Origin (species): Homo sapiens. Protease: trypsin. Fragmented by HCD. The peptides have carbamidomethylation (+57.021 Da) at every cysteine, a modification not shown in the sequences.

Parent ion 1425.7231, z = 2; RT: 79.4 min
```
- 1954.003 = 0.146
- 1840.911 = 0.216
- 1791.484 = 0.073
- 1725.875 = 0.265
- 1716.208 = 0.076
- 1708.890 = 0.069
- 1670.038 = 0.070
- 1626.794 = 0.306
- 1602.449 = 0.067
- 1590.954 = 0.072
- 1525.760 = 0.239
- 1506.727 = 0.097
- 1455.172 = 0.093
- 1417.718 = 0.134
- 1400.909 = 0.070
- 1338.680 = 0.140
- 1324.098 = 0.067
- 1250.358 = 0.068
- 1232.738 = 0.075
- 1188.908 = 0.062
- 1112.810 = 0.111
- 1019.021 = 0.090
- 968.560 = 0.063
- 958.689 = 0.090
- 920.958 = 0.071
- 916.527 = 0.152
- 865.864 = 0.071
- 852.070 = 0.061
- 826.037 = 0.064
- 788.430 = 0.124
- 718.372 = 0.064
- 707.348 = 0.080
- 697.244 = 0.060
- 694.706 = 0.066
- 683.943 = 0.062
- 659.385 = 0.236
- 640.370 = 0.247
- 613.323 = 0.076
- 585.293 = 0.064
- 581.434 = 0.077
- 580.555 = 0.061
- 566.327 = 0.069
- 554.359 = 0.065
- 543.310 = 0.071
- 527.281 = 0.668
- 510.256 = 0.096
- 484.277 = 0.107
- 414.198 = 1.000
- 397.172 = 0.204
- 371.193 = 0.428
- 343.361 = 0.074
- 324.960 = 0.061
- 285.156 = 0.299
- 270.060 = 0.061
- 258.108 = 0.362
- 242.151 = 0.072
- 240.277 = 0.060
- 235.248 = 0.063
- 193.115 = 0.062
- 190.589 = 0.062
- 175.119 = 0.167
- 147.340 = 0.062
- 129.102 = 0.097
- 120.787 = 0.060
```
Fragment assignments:
129.102 a1
175.119 y1
242.151 internal-QL
258.108 internal-QE
285.156 b2
371.193 internal-QEI
397.172 b3-NH3
414.198 b3
484.277 internal-QEII
510.256 b4-NH3
527.281 b4
640.370 b5
659.385 y5
788.430 y6
916.527 y7
920.958 y15++
1338.680 b22++
1525.760 y12
1626.794 y13
1725.875 y14
1840.911 y15
1954.003 y16
Candidate: [+43.0058]-IQEIIEQLDVTTSEYEKEKLNER
ID confidence: 0.99
Mods: carbamylation on the N-terminus | Formula: C122H200N32O46 | Mass error: +0.8 ppm | Intensity explained: 65% | Protein match: 60 kDa heat shock protein, mitochondrial (HSPD1, P10809) | Residues: 371-393 | Taxon: Homo sapiens | Neutral mass: 2849.432 Da